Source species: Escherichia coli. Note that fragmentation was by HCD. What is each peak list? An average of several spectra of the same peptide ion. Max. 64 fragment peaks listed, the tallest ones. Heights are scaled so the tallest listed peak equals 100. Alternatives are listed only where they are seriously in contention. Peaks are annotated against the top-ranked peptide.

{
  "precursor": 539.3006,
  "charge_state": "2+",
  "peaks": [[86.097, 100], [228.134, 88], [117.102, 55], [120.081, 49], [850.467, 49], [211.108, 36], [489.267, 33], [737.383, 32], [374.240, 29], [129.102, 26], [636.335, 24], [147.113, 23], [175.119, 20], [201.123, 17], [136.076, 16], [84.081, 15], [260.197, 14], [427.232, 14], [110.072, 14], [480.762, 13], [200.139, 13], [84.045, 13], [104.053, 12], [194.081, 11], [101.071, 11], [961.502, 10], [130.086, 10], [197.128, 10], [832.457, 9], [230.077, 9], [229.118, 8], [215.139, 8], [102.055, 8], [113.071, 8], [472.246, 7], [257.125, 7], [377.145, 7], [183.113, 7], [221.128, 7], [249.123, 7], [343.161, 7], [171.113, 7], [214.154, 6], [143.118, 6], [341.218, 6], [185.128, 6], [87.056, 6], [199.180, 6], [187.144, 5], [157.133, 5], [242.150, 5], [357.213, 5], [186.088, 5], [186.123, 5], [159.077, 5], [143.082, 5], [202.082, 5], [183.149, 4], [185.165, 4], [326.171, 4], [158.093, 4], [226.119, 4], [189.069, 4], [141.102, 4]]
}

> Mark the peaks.
86.097	imm L/I
228.134	b2
120.081	imm F
850.467	y7
211.108	b2-NH3
489.267	y4
737.383	y6
374.240	y3
129.102	y1-H2O
636.335	y5
147.113	y1
84.081	imm K-NH3
260.197	y2
480.762	y8-H2O++
200.139	a2
84.045	imm Q-NH3
101.071	imm Q
961.502	y8-NH3
130.086	y1-NH3
197.128	internal-LT-H2O
832.457	y7-H2O
230.077	internal-N(deam)N
215.139	internal-LT
377.145	internal-FN(deam)N
221.128	internal-TF-CO
249.123	internal-TF
343.161	internal-N(deam)NL
214.154	internal-QL-CO
341.218	b3
87.056	imm N
187.144	internal-LT-CO
242.150	internal-QL
357.213	y3-NH3
202.082	internal-N(deam)N-CO

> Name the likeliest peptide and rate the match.
VQLTFN(deam)NLK (95%)

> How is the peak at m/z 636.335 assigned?
The peak at m/z 636.335 is assigned to y5, which represents the last 5 residues (FNNLK), charge 1+.

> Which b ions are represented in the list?
b2 and b3.